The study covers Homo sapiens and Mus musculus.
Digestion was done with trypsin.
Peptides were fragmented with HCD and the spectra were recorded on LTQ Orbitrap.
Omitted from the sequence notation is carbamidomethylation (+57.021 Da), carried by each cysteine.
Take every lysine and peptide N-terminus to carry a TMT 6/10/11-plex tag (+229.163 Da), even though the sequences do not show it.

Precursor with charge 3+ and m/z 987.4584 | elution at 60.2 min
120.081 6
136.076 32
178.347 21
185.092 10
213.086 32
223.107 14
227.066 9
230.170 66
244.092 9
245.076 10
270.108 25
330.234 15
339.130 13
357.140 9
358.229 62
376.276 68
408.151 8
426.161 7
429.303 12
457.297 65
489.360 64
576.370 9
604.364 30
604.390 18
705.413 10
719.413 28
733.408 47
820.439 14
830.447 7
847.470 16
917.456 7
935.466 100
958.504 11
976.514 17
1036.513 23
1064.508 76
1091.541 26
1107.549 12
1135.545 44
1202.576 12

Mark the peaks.
m/z 935.466: b6
m/z 1064.508: b7
m/z 376.276: y1
m/z 230.170: tag ion
m/z 457.297: b2
m/z 489.360: y2
m/z 358.229: b1
m/z 733.408: b4
m/z 1135.545: b8
m/z 213.086: internal PD
m/z 136.076: imm Y
m/z 604.364: b3
m/z 719.413: y4
m/z 1091.541: y7
m/z 270.108: internal PDG
m/z 1036.513: a7
m/z 604.390: y3
m/z 976.514: y6
m/z 847.470: y5
m/z 330.234: a1
m/z 820.439: b5
m/z 429.303: a2
m/z 1107.549: a8
m/z 1202.576: y8-NH3
m/z 958.504: y6-H2O
m/z 705.413: a4
m/z 245.076: internal DE
m/z 185.092: internal PD-CO
m/z 244.092: internal QD
m/z 576.370: a3
m/z 227.066: internal DE-H2O
m/z 357.140: internal PDGS
m/z 830.447: y5-NH3
m/z 917.456: b6-H2O
m/z 120.081: imm F

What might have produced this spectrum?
{"QVFESDEAPDGSSYQDEQDDLK": "99%"}

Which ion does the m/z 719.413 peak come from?
m/z: 719.413 | Ion: y4 | Description: the last 4 residues (DDLK), charge 1+